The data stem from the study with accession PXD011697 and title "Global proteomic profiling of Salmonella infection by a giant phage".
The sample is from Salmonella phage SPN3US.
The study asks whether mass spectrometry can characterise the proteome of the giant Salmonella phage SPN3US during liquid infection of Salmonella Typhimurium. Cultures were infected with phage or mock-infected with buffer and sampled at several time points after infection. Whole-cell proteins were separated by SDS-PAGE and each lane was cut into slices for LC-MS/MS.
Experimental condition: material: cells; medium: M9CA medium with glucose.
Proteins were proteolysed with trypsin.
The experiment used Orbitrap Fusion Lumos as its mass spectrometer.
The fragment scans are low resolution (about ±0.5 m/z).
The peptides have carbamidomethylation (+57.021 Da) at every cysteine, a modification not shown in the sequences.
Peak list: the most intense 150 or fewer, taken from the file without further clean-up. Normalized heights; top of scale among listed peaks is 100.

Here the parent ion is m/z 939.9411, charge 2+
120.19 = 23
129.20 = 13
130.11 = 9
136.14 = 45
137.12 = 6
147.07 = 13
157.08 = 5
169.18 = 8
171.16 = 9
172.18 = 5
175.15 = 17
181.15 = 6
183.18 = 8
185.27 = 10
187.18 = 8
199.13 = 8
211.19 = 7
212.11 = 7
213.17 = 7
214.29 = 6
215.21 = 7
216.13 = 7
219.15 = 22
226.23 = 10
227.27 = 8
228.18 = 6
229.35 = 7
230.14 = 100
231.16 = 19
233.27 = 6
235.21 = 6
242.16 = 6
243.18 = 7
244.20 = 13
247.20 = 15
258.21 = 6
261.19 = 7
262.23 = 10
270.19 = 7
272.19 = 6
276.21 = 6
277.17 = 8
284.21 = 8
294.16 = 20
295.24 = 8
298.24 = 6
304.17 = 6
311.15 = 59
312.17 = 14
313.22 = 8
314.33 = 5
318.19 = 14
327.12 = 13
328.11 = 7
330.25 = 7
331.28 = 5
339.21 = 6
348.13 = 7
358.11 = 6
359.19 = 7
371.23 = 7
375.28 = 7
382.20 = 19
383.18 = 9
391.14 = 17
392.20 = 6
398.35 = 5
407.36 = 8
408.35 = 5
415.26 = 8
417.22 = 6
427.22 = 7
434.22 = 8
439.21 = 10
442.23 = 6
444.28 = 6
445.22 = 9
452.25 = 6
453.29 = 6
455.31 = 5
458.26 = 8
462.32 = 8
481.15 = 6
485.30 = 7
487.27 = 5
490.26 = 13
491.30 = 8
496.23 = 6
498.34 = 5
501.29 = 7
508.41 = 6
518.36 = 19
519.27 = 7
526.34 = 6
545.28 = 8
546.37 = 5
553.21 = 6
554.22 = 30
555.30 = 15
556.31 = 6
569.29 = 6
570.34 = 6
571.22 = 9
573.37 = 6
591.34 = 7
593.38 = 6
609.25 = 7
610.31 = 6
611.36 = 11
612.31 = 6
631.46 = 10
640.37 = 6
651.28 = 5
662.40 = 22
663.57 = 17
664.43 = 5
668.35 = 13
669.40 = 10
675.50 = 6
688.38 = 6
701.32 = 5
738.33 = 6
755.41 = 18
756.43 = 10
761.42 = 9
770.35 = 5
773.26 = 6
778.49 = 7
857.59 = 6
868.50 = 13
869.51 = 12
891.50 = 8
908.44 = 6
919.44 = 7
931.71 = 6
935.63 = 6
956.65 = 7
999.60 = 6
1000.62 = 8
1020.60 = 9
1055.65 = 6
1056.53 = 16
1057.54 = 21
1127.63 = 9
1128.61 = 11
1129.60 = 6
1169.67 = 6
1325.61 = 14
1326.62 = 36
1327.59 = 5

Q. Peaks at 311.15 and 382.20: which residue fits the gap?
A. The interval measures 71.05 and matches alanine (A), residue mass 71.04.

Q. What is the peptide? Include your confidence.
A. YM(ox)AGDPTAGMLSGGFLFK - very high, 99%

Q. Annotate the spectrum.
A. b2 311.15, b5 554.22, immonium F 120.19, y2 294.16, b3 382.20, y7 755.41, y10 1056.53, b5 iso1 555.30, y13 or b14 1325.61, y1-H2O 129.20, y1 147.07, y6 668.35, y8 868.50, y5 611.36, y7 iso1 756.43, b4 439.21, y11 1127.63, y3 407.36, y2-NH3 277.17, y2-H2O 276.21, y5-H2O 593.38, y9 999.60, b6 651.28

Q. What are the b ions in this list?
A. b2, b3, b4, b5 and b6.